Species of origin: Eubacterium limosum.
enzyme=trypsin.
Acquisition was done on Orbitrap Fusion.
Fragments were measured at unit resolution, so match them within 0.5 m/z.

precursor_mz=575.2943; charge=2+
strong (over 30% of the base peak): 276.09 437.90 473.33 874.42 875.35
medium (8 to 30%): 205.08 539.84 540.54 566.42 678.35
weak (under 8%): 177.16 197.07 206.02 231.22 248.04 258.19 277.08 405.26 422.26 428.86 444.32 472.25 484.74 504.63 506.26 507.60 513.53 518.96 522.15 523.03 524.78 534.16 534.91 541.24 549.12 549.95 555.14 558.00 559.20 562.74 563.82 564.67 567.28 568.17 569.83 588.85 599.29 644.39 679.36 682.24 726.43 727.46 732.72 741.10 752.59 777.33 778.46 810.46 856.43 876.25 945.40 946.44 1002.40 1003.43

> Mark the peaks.
506.26 y4+ | 678.35 y6+ +TA | 777.33 y7+ +V | 874.42 y8+ +P | 437.90 y8++ | 945.40 y9+ +A | 473.33 y9++ | 1002.40 y10+ +G | 205.08 b2+ +FG | 472.25 b5+ +APV | 644.39 b7+ +TA | 1003.43 b10+ +TEE | 177.16 a2+ | 276.09 y2+ or b3+ | 566.42 p-H2O++ | 679.36 y6+ iso1 | 778.46 y7+ iso1 | 875.35 y8+ iso1 | 946.44 y9+ iso1

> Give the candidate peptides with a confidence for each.
FGAPVTATEEK - near certain

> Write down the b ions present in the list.
b2, b5, b7 and b10.

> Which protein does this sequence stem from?
Uncharacterized protein (B2M23_15380, A0AAC9W3M5), residues 44 to 54 (not unique: other genes encoding it, 1).